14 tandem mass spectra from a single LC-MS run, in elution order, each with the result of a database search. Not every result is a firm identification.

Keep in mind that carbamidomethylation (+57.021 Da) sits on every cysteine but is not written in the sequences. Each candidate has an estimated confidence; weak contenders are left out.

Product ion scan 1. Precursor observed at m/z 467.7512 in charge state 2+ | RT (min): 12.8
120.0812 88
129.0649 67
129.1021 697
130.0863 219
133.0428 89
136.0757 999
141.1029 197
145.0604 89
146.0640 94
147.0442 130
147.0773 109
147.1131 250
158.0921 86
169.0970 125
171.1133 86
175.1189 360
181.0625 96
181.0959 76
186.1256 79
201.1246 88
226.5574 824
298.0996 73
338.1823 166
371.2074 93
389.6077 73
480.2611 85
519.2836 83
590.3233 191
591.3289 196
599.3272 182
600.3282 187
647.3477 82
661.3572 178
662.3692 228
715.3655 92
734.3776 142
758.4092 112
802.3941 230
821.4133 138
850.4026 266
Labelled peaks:
m/z 175.1189: y1
m/z 519.2836: y5
m/z 590.3233: y6
m/z 647.3477: y7
m/z 734.3776: y8
m/z 821.4133: y9
m/z 201.1246: b2
m/z 158.0921: y1-NH3
Putative IDs:
  LSSGAASVSR, 0.99

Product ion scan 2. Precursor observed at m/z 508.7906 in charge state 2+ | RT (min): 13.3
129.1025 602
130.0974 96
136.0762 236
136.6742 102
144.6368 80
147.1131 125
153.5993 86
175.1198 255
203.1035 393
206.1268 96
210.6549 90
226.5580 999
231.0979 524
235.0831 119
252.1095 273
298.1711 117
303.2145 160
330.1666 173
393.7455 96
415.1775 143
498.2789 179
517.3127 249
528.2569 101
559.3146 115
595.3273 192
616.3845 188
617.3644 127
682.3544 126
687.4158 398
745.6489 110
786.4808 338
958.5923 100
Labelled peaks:
m/z 147.1131: y1
m/z 303.2145: y2
m/z 517.3127: y4
m/z 616.3845: y5
m/z 687.4158: y6
m/z 786.4808: y7
m/z 393.7455: y7^2
m/z 231.0979: b2
m/z 330.1666: b3
m/z 129.1025: y1-H2O
m/z 203.1035: a2
Putative IDs:
  TEVAVVDRK, 0.99

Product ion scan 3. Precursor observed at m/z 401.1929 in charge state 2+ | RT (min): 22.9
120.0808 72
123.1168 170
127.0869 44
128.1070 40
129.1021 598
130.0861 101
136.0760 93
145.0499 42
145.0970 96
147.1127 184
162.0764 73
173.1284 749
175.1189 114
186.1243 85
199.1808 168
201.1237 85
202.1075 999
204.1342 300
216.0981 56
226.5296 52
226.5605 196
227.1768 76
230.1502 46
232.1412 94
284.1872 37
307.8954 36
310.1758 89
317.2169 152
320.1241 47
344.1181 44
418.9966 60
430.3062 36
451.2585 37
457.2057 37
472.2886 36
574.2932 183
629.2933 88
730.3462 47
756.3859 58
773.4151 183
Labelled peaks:
m/z 147.1127: y1
m/z 310.1758: y2
m/z 629.2933: y5
m/z 730.3462: y6
m/z 129.1021: y1-H2O
m/z 130.0861: y1-NH3
m/z 145.0970: a2
m/z 120.0808: imm(F)
m/z 136.0760: imm(Y)
Putative IDs:
  ATGFDYK, 0.90

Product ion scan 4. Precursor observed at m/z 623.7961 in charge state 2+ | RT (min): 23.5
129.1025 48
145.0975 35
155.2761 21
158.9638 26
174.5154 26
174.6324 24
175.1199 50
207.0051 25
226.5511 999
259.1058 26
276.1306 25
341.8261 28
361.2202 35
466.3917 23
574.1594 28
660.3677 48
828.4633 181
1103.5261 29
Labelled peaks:
m/z 175.1199: y1
m/z 660.3677: y6
m/z 828.4633: y8
m/z 259.1058: b3
Putative IDs:
  SGNCPAGTIVDR, 0.90

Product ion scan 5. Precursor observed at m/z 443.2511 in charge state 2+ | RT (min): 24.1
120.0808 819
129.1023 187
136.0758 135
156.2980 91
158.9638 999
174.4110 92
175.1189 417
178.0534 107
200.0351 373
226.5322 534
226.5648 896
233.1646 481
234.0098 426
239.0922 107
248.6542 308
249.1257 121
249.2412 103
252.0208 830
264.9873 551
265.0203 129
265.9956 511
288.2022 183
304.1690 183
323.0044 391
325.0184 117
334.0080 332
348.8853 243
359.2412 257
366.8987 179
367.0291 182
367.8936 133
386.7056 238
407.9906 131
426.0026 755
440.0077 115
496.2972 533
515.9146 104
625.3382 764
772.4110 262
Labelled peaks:
m/z 175.1189: y1
m/z 288.2022: y2
m/z 359.2412: y3
m/z 496.2972: y4
m/z 248.6542: y4^2
m/z 625.3382: y5
m/z 772.4110: y6
m/z 386.7056: y6^2
m/z 304.1690: y5-H2O^2
m/z 233.1646: a2
m/z 120.0808: imm(F)
Putative IDs:
  LFEHAIR, 0.98

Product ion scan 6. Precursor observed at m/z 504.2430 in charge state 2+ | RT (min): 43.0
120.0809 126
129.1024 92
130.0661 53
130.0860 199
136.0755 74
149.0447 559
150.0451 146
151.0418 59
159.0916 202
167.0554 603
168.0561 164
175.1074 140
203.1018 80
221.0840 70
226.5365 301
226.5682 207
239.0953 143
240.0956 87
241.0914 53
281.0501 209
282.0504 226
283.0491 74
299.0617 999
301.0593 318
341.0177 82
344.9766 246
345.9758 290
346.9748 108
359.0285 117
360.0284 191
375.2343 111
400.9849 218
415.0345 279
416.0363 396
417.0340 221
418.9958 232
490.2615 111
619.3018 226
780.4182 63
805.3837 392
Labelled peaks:
m/z 375.2343: y3
m/z 490.2615: y4
m/z 619.3018: y5
m/z 805.3837: y6
m/z 203.1018: b2
m/z 175.1074: a2
m/z 159.0916: imm(W)
Putative IDs:
  TTWEDLSR, 0.90

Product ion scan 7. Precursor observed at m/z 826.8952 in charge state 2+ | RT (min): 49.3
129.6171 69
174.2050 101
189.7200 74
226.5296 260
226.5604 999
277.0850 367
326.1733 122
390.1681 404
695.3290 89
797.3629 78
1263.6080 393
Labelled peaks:
m/z 695.3290: y5
m/z 1263.6080: y11
m/z 277.0850: b2
m/z 390.1681: b3
m/z 326.1733: b3-CH4SO
Putative IDs:
  M[Oxidation]ELPATDALYEQQK, 0.60

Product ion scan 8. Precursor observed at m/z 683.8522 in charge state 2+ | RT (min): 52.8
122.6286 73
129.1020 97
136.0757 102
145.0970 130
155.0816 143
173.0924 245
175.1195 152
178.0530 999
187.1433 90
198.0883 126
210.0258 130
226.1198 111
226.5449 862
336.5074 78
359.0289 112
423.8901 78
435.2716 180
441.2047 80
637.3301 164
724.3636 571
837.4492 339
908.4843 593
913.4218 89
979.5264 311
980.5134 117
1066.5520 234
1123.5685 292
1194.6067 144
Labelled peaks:
m/z 175.1195: y1
m/z 435.2716: y3
m/z 637.3301: y5
m/z 724.3636: y6
m/z 837.4492: y7
m/z 908.4843: y8
m/z 979.5264: y9
m/z 1066.5520: y10
m/z 1123.5685: y11
m/z 1194.6067: y12
m/z 173.0924: b2
m/z 155.0816: b2-H2O
m/z 226.1198: b3-H2O
m/z 441.2047: b6-H2O
m/z 145.0970: a2
Putative IDs:
  ATAGSAALSSDFIR, 0.99

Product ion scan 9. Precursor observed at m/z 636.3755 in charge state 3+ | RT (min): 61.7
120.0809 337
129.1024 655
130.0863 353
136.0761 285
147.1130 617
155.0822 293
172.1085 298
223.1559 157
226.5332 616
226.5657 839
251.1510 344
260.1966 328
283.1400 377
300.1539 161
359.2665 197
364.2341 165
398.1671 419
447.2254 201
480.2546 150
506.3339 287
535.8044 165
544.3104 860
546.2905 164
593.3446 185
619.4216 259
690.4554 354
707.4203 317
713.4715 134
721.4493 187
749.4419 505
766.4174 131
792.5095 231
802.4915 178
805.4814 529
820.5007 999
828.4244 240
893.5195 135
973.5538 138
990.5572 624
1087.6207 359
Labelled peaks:
m/z 147.1130: y1
m/z 260.1966: y2
m/z 359.2665: y3
m/z 506.3339: y4
m/z 619.4216: y5
m/z 690.4554: y6
m/z 805.4814: y7
m/z 990.5572: y9
m/z 1087.6207: y10
m/z 544.3104: y10^2
m/z 820.5007: b8
m/z 129.1024: y1-H2O
m/z 130.0863: y1-NH3
m/z 802.4915: b8-H2O
m/z 766.4174: b15-NH3^2
m/z 792.5095: a8
m/z 155.0822: internal-PG
m/z 223.1559: internal-IH-CO
m/z 251.1510: internal-IH
m/z 283.1400: internal-PGQ
m/z 300.1539: internal-DAL
m/z 364.2341: internal-IHI
m/z 398.1671: internal-PGQD
m/z 447.2254: internal-DALF
m/z 120.0809: imm(F)
Putative IDs:
  VKIHISAAPGQDALFVIK, 0.99

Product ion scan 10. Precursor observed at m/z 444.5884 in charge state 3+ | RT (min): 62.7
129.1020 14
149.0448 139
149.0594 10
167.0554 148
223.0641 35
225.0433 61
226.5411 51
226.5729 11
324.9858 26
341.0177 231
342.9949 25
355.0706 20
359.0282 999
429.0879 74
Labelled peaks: no ion series assigned
Putative IDs:
  VFKDPVNMLLR, 0.60

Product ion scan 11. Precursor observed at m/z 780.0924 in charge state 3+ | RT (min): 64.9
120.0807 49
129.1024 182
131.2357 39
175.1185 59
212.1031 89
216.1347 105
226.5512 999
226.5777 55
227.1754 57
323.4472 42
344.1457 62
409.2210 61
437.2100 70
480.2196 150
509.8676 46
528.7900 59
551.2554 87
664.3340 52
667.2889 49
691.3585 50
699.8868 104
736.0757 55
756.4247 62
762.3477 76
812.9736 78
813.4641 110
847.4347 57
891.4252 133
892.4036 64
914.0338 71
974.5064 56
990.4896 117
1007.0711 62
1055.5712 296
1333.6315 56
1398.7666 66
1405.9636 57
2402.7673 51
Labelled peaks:
m/z 1055.5712: y9
m/z 1398.7666: y13
m/z 699.8868: y13^2
m/z 756.4247: y14^2
m/z 812.9736: y15^2
m/z 1007.0711: y19^2
m/z 212.1031: b2
m/z 129.1024: y1-H2O
m/z 974.5064: b19-NH3^2
Putative IDs:
  NPNTSTVILGASKPEQIVDNLK, 0.90

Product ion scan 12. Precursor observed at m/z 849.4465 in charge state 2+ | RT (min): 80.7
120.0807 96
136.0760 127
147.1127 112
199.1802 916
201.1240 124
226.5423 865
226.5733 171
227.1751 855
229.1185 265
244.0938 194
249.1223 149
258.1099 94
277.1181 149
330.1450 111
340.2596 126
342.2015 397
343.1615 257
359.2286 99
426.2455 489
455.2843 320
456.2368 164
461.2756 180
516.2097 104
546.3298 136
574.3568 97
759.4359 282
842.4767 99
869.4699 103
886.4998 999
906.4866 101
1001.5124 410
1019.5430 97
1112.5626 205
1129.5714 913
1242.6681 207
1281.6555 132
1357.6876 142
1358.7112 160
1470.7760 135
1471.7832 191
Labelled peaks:
m/z 426.2455: y4
m/z 1129.5714: y10
m/z 1242.6681: y11
m/z 244.0938: b3
m/z 343.1615: b4
m/z 456.2368: b5
m/z 136.0760: imm(Y)
Putative IDs:
  DAGVLIPLTYNDPGPR, 0.90
Apparently also in the isolation window: LILDLQDPSQLTNVK, charge 2, m/z 848.98; its peaks: y1 147.1127, b2 227.1751, b3 340.2596, b4 455.2843, y4 461.2756, y5 574.3568, y8 886.4998, y13 1470.7760

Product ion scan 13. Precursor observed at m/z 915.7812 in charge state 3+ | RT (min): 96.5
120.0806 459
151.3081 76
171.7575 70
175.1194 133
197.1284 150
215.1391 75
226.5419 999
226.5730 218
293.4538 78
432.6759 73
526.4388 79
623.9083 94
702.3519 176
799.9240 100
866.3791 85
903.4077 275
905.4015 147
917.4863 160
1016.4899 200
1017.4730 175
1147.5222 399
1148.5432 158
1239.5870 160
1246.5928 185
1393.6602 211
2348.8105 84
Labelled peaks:
m/z 175.1194: y1
m/z 903.4077: y7
m/z 1016.4899: y8
m/z 1147.5222: y9
m/z 1246.5928: y10
m/z 1393.6602: y11
m/z 197.1284: b2
m/z 1239.5870: b13
m/z 215.1391: internal-TL
m/z 120.0806: imm(F)
Putative IDs:
  VPVENTLGEEGGGIFVMLSNFNHER, 0.90

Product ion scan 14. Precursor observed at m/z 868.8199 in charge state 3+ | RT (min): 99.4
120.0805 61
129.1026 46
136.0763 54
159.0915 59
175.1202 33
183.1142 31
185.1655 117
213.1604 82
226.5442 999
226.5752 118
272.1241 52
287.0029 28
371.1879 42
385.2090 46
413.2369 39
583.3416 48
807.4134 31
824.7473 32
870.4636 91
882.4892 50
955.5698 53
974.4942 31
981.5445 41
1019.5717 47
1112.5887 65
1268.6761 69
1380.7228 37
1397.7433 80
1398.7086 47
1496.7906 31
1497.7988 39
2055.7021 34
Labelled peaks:
m/z 175.1202: y1
m/z 882.4892: y7
m/z 981.5445: y8
m/z 1112.5887: y9
m/z 1268.6761: y11
m/z 1397.7433: y12
m/z 1496.7906: y13
m/z 213.1604: b2
m/z 385.2090: b4
m/z 583.3416: b6
m/z 185.1655: a2
m/z 272.1241: internal-VDG
m/z 413.2369: internal-VVDV
m/z 1497.7988: y13 13C
Putative IDs:
  LVDGVVLVVDVVEGVMVNTEHIIR, 0.90

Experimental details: Sample source (organism): Fomitopsis pinicola. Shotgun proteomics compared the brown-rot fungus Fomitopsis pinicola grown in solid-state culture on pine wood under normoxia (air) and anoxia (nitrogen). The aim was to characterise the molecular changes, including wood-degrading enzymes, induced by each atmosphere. Peptides were produced with trypsin as the protease. Tandem mass spectra were obtained on Orbitrap Exploris 480.